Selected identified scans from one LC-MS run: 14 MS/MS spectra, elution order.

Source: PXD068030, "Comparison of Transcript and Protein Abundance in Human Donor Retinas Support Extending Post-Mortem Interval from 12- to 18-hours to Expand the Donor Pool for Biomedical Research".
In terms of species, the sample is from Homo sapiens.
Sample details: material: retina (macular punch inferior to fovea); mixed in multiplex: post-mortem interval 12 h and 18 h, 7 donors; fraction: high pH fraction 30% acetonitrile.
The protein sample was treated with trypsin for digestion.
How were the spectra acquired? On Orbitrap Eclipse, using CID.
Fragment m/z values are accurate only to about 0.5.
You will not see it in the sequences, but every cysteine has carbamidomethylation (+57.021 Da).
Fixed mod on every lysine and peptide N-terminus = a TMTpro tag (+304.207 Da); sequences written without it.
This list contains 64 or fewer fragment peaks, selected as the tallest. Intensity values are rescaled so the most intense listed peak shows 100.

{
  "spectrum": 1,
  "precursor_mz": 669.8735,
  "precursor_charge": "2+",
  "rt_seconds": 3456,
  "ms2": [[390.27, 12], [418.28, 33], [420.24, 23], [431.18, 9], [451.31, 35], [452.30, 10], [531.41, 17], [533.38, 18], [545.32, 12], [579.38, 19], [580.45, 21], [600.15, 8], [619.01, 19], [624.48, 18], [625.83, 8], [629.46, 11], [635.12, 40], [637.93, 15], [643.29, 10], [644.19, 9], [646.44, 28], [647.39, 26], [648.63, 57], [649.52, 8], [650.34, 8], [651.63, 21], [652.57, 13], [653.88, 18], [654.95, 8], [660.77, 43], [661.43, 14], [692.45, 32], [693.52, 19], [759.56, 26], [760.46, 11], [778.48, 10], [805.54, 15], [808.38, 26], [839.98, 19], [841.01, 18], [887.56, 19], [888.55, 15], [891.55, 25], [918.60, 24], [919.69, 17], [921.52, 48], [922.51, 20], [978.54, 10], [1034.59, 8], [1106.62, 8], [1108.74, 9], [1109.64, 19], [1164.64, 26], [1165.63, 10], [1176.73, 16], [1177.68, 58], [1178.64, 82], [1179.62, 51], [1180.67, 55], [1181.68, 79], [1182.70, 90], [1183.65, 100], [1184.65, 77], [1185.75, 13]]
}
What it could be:
* LLCSLSGER (99%)
Modifications: only the fixed ones; Monoisotopic mass: 1337.7298 Da; Intensity explained: 18%; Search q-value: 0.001; Residues the ladder does not order: C3-S4, G7-E8
Marked peaks: 808.38 is y7 | 921.52 is y8 +L | 418.28 is b1 +L | 531.41 is b2 +L | 778.48 is b4 +CS | 891.55 is b5 +L | 978.54 is b6 +S | 1164.64 is b8 +GE | 431.18 is y4-NH3 | 390.27 is a1 | 660.77 is parent-H2O^2+ | 922.51 is y8 isotope | 1165.63 is b8 isotope

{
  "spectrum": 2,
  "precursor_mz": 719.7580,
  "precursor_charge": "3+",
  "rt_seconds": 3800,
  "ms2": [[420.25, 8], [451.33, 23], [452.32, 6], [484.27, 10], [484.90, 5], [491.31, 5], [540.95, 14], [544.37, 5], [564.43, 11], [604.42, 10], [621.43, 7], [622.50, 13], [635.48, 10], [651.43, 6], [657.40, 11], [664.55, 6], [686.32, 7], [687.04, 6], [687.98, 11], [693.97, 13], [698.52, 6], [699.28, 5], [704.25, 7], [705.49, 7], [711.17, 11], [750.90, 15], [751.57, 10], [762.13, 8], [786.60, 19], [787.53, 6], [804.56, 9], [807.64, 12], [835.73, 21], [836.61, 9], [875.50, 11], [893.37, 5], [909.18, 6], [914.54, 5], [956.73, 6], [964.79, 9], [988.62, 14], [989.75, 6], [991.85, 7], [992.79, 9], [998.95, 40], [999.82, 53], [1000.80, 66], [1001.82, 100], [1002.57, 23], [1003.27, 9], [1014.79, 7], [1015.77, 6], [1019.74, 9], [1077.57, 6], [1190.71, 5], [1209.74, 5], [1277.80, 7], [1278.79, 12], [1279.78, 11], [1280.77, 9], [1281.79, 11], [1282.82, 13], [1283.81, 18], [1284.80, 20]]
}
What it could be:
* KTELYQELGLQAR (99%)
Modifications: only the fixed ones; Monoisotopic mass: 2156.2450 Da; Intensity explained: 18%; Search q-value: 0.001; Residues the ladder does not order: T2-E3, G9-Q11, A12-R13
Marked peaks: 544.37 is y5 | 657.40 is y6 +L | 786.60 is y7 +E | 914.54 is y8 +Q | 1077.57 is y9 +Y | 1190.71 is y10 +L | 711.17 is y12^2+ +TE | 484.27 is b3^2+ +KTE | 540.95 is b4^2+ +L | 622.50 is b5^2+ +Y | 686.32 is b6^2+ +Q | 750.90 is b7^2+ +E | 807.64 is b8^2+ +L | 956.73 is b11^2+ +GLQ | 651.43 is y11-H2O^2+ | 787.53 is y7 isotope

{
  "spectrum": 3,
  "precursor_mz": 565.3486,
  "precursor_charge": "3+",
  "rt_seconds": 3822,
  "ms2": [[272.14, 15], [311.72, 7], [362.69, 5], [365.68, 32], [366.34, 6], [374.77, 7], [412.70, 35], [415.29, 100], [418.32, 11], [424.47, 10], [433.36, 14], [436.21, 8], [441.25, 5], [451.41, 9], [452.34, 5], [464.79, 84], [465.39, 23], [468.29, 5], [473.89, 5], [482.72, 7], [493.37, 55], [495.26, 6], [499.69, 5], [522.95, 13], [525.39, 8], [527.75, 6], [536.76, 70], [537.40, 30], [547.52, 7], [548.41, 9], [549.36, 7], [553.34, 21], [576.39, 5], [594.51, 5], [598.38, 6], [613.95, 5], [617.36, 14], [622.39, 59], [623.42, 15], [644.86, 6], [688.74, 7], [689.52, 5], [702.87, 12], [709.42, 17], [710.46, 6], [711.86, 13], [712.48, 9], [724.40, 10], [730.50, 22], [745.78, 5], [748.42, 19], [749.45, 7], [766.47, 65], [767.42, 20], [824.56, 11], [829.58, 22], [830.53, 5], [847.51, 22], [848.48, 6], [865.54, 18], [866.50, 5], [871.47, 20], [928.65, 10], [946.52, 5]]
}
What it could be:
* AQLLVVGSPGPVPR (99%)
Modifications: only the fixed ones; Monoisotopic mass: 1693.0211 Da; Intensity explained: 66%; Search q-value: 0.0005; Residues the ladder does not order: A1-L3, P11-V12, P13-R14
Marked peaks: 272.14 is y2 +PR | 468.29 is y4 +PV | 525.39 is y5 +G | 622.39 is y6 +P | 311.72 is y6^2+ | 709.42 is y7 +S | 766.47 is y8 +G | 865.54 is y9 +V | 433.36 is y9^2+ | 482.72 is y10^2+ +V | 617.36 is b3 +AQL | 730.50 is b4 +L | 829.58 is b5 +V | 415.29 is b5^2+ | 928.65 is b6 +V | 464.79 is b6^2+ | 493.37 is b7^2+ +G | 536.76 is b8^2+ +S | 613.95 is b10^2+ +PG | 711.86 is b12^2+ +PV | 748.42 is y8-H2O | 374.77 is y8-H2O^2+ | 847.51 is y9-H2O | 946.52 is y10-H2O | 576.39 is b9-H2O^2+ | 623.42 is y6 isotope | 710.46 is y7 isotope | 767.42 is y8 isotope | 830.53 is b5 isotope | 866.50 is y9 isotope

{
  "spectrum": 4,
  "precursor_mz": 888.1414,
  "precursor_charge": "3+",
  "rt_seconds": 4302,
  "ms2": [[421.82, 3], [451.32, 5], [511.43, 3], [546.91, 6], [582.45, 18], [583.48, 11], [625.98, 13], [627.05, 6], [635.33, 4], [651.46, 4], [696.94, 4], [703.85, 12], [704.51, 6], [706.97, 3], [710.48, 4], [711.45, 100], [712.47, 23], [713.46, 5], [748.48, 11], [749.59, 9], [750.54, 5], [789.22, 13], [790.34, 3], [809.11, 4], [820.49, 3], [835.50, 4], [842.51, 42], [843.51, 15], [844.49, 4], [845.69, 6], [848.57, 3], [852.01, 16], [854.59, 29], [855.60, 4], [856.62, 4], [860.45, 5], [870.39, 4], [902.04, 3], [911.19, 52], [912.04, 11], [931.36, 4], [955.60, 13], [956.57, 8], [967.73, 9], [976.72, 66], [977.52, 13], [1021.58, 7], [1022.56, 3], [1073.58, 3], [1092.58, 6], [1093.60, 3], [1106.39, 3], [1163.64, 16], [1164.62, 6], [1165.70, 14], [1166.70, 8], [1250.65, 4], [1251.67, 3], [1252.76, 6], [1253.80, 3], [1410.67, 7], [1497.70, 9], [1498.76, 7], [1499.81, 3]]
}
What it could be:
* STAALSGEAASCSPIIMPYK (99%)
Modifications: only the fixed ones; Monoisotopic mass: 2661.4003 Da; Intensity explained: 75%; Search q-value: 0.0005; Residues the ladder does not order: S1-A4, G7-E8, P14-I15, P18-Y19
Marked peaks: 451.32 is y1 +K | 711.45 is y3 +PY | 842.51 is y4 +M | 421.82 is y4^2+ | 955.60 is y5 +I | 1165.70 is y7 +PI | 1252.76 is y8 +S | 706.97 is y9^2+ +C | 635.33 is b4 | 748.48 is b5 +L | 835.50 is b6 +S | 1021.58 is b8 +GE | 1092.58 is b9 +A | 1163.64 is b10 +A | 582.45 is b10^2+ | 1250.65 is b11 +S | 625.98 is b11^2+ | 1410.67 is b12 +C | 1497.70 is b13 +S | 854.59 is b15^2+ +PI | 911.19 is b16^2+ +I | 976.72 is b17^2+ +M | 696.94 is b12-H2O^2+ | 902.04 is b16-H2O^2+ | 967.73 is b17-H2O^2+ | 712.47 is y3 isotope | 843.51 is y4 isotope | 956.57 is y5 isotope | 1022.56 is b8 isotope | 1093.60 is b9 isotope | 1164.62 is b10 isotope | 1166.70 is y7 isotope | 1251.67 is b11 isotope | 1253.80 is y8 isotope | 1498.76 is b13 isotope

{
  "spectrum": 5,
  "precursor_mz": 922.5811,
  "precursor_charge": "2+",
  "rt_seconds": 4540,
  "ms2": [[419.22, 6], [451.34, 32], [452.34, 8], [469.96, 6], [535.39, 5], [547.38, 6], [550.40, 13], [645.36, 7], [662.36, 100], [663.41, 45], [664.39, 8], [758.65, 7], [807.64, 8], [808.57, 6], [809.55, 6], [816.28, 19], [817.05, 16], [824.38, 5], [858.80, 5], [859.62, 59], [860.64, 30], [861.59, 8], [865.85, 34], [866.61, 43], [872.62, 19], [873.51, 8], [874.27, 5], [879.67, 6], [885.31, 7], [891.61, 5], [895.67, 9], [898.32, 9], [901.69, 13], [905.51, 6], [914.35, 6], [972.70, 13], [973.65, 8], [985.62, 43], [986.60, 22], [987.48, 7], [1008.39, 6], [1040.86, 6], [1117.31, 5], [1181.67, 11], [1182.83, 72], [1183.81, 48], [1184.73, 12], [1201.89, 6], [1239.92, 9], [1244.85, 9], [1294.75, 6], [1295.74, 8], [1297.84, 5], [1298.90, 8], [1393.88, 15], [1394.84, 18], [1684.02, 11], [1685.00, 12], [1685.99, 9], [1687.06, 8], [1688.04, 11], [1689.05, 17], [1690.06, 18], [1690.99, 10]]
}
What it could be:
* NQDPILPVLVK (99%)
Modifications: only the fixed ones; Monoisotopic mass: 1843.1428 Da; Intensity explained: 53%; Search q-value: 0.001; Residues the ladder does not order: P4-I5, P7-V8
Marked peaks: 451.34 is y1 +K | 550.40 is y2 +V | 859.62 is y5 +PVL | 972.70 is y6 +L | 1182.83 is y8 +PI | 1297.84 is y9 +D | 419.22 is b1 +N | 547.38 is b2 +Q | 662.36 is b3 +D | 872.62 is b5 +PI | 985.62 is b6 +L | 1181.67 is b8 +PV | 1294.75 is b9 +L | 1393.88 is b10 +V | 645.36 is b3-NH3 | 452.34 is y1 isotope | 860.64 is y5 isotope | 873.51 is b5 isotope | 973.65 is y6 isotope | 986.60 is b6 isotope | 1183.81 is y8 isotope

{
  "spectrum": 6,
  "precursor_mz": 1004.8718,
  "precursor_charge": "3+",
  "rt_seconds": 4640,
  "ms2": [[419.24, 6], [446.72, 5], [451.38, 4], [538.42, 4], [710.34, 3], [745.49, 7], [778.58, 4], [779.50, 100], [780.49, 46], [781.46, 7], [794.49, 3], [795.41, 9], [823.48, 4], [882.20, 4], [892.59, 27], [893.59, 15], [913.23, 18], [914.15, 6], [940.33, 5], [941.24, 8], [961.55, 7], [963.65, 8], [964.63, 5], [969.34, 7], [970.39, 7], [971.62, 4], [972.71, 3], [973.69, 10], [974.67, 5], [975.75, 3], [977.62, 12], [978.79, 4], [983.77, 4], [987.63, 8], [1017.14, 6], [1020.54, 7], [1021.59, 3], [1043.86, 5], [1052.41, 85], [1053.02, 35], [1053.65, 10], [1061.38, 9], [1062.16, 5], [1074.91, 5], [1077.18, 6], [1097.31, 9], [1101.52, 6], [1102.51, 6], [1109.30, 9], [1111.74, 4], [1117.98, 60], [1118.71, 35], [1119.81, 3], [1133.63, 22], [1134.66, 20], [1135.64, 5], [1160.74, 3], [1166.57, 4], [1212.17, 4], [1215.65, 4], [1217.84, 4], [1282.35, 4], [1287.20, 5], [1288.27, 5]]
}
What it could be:
* NPTQFQLPNELTCTTALPGSSK (90%)
Modifications: only the fixed ones; Monoisotopic mass: 3011.5883 Da; Intensity explained: 54%; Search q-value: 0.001; Residues the ladder does not order: P2-Q4, F5-Q6, P8-T15, P18-S20
Marked peaks: 451.38 is y1 +K | 538.42 is y2 +S | 779.50 is y5 +PGS | 892.59 is y6 +L | 963.65 is y7 +A | 419.24 is b1 +N | 745.49 is b4 +PTQ | 1020.54 is b6 +FQ | 1133.63 is b7 +L | 1117.98 is b17^2+ | 1052.41 is b16-H2O^2+ or y17-H2O^2+ | 1061.38 is y17^2+ or b16^2+ | 780.49 is y5 isotope | 893.59 is y6 isotope | 964.63 is y7 isotope | 1021.59 is b6 isotope

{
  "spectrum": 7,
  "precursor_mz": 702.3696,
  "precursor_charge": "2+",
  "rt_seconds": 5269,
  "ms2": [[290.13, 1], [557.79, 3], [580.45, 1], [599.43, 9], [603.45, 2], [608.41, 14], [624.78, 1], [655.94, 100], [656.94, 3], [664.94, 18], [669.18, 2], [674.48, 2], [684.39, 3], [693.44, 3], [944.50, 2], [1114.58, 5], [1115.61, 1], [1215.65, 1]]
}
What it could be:
* FQCGFGLTIG (90%)
Modifications: only the fixed ones; Monoisotopic mass: 1402.7240 Da; Intensity explained: 9%; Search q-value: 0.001; Residues the ladder does not order: F1-Q2, C3-F5, G6-L7, I9-G10
Marked peaks: 290.13 is y3 +TIG | 580.45 is b2 +FQ | 944.50 is b5 +CGF | 1114.58 is b7 +GL | 1215.65 is b8 +T | 693.44 is parent-H2O^2+ | 1115.61 is b7 isotope

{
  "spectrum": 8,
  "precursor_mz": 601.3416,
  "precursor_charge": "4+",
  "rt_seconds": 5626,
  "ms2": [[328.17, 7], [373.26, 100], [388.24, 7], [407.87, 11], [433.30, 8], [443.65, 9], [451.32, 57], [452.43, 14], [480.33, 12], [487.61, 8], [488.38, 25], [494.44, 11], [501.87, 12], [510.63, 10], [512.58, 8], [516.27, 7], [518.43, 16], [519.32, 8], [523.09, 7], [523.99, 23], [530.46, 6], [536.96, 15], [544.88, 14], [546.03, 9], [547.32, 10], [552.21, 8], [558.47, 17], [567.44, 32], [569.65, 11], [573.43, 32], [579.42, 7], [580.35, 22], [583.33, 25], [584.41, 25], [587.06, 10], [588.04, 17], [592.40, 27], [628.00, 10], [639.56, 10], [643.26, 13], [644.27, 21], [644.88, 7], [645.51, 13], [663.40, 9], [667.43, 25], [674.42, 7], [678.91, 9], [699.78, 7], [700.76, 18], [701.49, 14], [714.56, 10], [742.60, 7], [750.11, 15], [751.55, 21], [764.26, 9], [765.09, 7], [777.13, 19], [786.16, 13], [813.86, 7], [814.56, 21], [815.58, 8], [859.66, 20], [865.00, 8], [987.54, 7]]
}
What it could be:
* QIQTEAAQLLTSFSEK (99%)
Modifications: only the fixed ones; Monoisotopic mass: 2401.3350 Da; Intensity explained: 32%; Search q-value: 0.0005; Residues the ladder does not order: I2-Q3, T4-E5, L10-T11
Marked peaks: 451.32 is y1 +K | 580.35 is y2 +E | 667.43 is y3 +S | 407.87 is y4^2+ +F | 558.47 is y7^2+ +LTS | 678.91 is y9^2+ +QL | 714.56 is y10^2+ +A | 750.11 is y11^2+ +A | 865.00 is y13^2+ +TE | 433.30 is b1 +Q | 674.42 is b3 +IQ | 588.04 is b8^2+ | 751.55 is b11^2+ +LLT | 742.60 is b11-H2O^2+ | 786.16 is b12-H2O^2+ | 859.66 is b13-H2O^2+ | 518.43 is a2 | 814.56 is y4 or y12^2+ | 452.43 is y1 isotope

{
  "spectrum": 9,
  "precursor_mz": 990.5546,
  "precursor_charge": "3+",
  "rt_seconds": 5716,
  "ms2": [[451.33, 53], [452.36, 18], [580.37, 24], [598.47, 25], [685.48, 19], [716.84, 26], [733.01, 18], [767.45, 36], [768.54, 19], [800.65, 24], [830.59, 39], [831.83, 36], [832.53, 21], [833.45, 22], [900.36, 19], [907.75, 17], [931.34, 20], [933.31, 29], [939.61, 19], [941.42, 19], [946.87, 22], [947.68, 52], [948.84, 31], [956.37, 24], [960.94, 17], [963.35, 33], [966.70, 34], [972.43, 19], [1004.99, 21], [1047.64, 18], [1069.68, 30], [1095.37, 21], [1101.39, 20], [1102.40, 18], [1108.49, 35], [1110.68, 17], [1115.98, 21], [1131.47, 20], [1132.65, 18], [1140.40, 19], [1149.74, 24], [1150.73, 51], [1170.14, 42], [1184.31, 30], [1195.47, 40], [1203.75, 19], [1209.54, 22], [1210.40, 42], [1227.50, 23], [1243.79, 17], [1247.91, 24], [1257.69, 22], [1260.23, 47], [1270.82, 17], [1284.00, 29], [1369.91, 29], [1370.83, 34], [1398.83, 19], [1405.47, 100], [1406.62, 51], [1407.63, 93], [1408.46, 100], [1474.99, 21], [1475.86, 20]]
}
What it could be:
* VLSLDDYFITEVEKEEK (99%)
Modifications: only the fixed ones; Monoisotopic mass: 2968.6467 Da; Intensity explained: 28%; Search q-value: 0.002; Residues the ladder does not order: S3-D5, T10-E11, E13-K14
Marked peaks: 451.33 is y1 +K | 580.37 is y2 +E | 1270.82 is y5 +EKE | 1369.91 is y6 +V | 800.65 is y8^2+ +TE | 1069.68 is y12^2+ | 1227.50 is y15^2+ +SLD | 1284.00 is y16^2+ +L | 832.53 is b5 | 947.68 is b6 +D | 1110.68 is b7 +Y | 1257.69 is b8 +F | 1370.83 is b9 +I | 1131.47 is b14^2+ | 1195.47 is b15^2+ +E | 1260.23 is b16^2+ +E | 452.36 is y1 isotope | 948.84 is b6 isotope

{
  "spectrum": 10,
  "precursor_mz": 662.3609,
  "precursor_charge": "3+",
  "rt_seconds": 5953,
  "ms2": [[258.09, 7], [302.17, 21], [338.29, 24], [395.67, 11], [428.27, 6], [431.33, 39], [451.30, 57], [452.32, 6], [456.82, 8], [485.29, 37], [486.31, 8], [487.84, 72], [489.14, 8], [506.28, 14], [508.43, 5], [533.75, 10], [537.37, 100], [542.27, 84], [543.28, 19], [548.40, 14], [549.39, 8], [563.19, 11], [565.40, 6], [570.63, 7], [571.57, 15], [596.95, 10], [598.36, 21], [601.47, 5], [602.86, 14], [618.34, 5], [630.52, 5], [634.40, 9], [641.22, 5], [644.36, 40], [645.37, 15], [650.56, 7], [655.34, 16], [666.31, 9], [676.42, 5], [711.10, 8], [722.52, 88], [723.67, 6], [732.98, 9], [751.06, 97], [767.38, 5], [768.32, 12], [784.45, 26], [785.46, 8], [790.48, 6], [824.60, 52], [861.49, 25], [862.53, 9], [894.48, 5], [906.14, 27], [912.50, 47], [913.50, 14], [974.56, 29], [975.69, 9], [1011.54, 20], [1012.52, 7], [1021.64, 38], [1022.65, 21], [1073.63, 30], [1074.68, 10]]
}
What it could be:
* EEINALVQELGFYR (99%)
Modifications: only the fixed ones; Monoisotopic mass: 1984.0590 Da; Intensity explained: 68%; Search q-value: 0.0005; Residues the ladder does not order: E1-I3
Marked peaks: 338.29 is y2 +YR | 485.29 is y3 +F | 542.27 is y4 +G | 655.34 is y5 +L | 784.45 is y6 +E | 912.50 is y7 +Q | 456.82 is y7^2+ | 1011.54 is y8 +V | 506.28 is y8^2+ | 598.36 is y10^2+ +AL | 676.42 is b3 +EEI | 790.48 is b4 +N | 861.49 is b5 +A | 974.56 is b6 +L | 487.84 is b6^2+ | 1073.63 is b7 +V | 537.37 is b7^2+ | 601.47 is b8^2+ +Q | 722.52 is b10^2+ +EL | 751.06 is b11^2+ +G | 824.60 is b12^2+ +F | 906.14 is b13^2+ +Y | 894.48 is y7-H2O | 563.19 is b2 or y9^2+ | 486.31 is y3 isotope | 543.28 is y4 isotope | 785.46 is y6 isotope | 862.53 is b5 isotope | 913.50 is y7 isotope | 975.69 is b6 isotope | 1012.52 is y8 isotope | 1074.68 is b7 isotope

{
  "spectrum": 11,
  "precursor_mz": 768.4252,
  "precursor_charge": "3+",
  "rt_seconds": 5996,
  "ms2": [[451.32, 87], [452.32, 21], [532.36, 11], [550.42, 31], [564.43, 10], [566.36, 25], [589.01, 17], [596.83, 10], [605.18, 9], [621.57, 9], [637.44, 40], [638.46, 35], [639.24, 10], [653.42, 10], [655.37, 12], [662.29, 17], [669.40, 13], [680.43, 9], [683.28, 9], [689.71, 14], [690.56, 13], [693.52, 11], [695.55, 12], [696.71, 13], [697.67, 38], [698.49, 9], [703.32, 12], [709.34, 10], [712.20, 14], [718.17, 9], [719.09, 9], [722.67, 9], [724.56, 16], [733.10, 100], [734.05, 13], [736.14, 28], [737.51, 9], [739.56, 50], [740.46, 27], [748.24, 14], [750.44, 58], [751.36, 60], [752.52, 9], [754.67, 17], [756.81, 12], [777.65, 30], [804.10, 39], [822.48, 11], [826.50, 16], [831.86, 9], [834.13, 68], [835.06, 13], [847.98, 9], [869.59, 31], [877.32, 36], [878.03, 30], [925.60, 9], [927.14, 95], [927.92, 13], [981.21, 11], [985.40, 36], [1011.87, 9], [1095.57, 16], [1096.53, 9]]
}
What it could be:
* LDGIDYNPWVEFVK (99%)
Modifications: only the fixed ones; Monoisotopic mass: 2302.2495 Da; Intensity explained: 34%; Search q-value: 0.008; Residues the ladder does not order: L1-I4, D5-N7
Marked peaks: 451.32 is y1 +K | 550.42 is y2 +V | 697.67 is y3 +F | 826.50 is y4 +E | 925.60 is y5 +V | 605.18 is y7^2+ +PW | 703.32 is b4 | 1095.57 is b7 +DYN | 596.83 is b8^2+ +P | 739.56 is b10^2+ +WV | 804.10 is b11^2+ +E | 877.32 is b12^2+ +F | 927.14 is b13^2+ +V | 532.36 is y2-H2O | 452.32 is y1 isotope | 698.49 is y3 isotope | 1096.53 is b7 isotope

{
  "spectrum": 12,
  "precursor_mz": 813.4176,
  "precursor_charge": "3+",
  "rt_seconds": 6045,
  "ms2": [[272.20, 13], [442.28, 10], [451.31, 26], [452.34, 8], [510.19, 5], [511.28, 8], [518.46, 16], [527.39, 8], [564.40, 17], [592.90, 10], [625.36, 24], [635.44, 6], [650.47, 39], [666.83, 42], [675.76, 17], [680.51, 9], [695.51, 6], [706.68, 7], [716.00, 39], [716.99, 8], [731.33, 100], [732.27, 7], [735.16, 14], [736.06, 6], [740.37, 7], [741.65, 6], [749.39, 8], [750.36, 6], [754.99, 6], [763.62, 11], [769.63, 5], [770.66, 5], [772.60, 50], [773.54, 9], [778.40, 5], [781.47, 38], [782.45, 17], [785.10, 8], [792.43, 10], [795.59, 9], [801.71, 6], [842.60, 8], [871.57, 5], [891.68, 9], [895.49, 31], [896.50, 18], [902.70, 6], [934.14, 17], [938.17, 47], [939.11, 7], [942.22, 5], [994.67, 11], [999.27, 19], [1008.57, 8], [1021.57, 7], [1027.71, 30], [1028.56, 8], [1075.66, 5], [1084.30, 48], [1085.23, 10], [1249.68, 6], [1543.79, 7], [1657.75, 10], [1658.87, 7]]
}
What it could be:
* AADIQSYMDMLNPELGLPR (90%)
Modifications: only the fixed ones; Monoisotopic mass: 2437.2306 Da; Intensity explained: 41%; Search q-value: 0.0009; Residues the ladder does not order: A1-M8, P13-L15, P18-R19
Marked peaks: 272.20 is y2 +PR | 442.28 is y4 +GL | 781.47 is y7 +PEL | 895.49 is y8 +N | 1008.57 is y9 +L | 592.90 is b8^2+ | 650.47 is b9^2+ +D | 716.00 is b10^2+ +M | 1543.79 is b11 +L | 772.60 is b11^2+ | 1657.75 is b12 +N | 999.27 is b15^2+ +PEL | 1027.71 is b16^2+ +G | 1084.30 is b17^2+ +L | 763.62 is b11-H2O^2+ or y7-H2O | 782.45 is y7 isotope | 896.50 is y8 isotope | 1658.87 is b12 isotope

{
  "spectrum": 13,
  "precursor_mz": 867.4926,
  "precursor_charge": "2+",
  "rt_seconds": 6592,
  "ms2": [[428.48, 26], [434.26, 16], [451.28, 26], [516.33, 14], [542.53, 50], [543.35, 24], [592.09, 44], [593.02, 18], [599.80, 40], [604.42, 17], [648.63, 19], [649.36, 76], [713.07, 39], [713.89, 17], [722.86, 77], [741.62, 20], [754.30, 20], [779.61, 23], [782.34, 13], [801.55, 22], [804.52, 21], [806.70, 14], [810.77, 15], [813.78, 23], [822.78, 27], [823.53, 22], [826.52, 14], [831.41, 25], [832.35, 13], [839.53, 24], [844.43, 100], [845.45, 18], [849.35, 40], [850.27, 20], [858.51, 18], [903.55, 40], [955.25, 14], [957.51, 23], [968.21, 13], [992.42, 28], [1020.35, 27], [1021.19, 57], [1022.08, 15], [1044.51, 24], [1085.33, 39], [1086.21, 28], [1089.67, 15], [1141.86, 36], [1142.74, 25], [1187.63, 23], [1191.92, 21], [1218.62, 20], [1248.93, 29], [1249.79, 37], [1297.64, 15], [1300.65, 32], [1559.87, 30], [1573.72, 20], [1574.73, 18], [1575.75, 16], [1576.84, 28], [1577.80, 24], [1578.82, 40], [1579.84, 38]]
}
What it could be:
* ELGSLVWELLDR (90%)
Modifications: only the fixed ones; Monoisotopic mass: 1732.9684 Da; Intensity explained: 16%; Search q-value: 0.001; Residues the ladder does not order: S4-L5, L9-D11
Marked peaks: 516.33 is y4 | 831.41 is y6 +WE | 1187.63 is y10 | 1300.65 is y11 +L | 434.26 is b1 +E | 604.42 is b3 +LG | 804.52 is b5 +SL | 903.55 is b6 +V | 1089.67 is b7 +W | 1218.62 is b8 +E | 1559.87 is b11 +LLD | 858.51 is parent-H2O^2+ | 832.35 is y6 isotope

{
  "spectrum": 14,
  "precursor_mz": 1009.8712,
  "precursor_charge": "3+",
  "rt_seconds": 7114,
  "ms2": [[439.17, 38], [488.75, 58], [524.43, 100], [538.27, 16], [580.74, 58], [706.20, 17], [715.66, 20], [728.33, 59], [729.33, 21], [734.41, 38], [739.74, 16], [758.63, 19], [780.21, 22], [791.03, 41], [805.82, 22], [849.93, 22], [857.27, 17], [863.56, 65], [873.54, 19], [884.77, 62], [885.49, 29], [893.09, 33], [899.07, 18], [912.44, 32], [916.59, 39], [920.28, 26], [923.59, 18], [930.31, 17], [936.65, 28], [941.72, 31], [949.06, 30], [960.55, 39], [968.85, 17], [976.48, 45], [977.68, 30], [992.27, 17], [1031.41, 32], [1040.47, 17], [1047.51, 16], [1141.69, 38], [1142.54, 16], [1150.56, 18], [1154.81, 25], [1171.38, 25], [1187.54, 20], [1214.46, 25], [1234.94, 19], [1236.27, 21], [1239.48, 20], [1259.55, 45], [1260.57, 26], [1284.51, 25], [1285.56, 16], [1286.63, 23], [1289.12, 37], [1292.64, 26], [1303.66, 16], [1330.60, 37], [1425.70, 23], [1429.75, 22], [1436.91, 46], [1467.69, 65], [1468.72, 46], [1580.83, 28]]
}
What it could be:
* DDEAAAVALSSLIHALDDLDMVAIVR (90%)
Modifications: only the fixed ones; Monoisotopic mass: 3026.5919 Da; Intensity explained: 32%; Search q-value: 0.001; Residues the ladder does not order: D1-V7, L9-L12, L19-M21, V22-R26
Marked peaks: 916.59 is y8 | 1031.41 is y9 +D | 1259.55 is y11 +LD | 1330.60 is y12 +A | 1467.69 is y13 +H | 734.41 is y13^2+ | 1580.83 is y14 +I | 791.03 is y14^2+ | 976.48 is b7 | 1047.51 is b8 +A | 849.93 is b14^2+ | 884.77 is b15^2+ +A | 941.72 is b16^2+ +L | 1236.27 is b21^2+ | 1429.75 is b12-H2O | 1260.57 is y11 isotope | 1468.72 is y13 isotope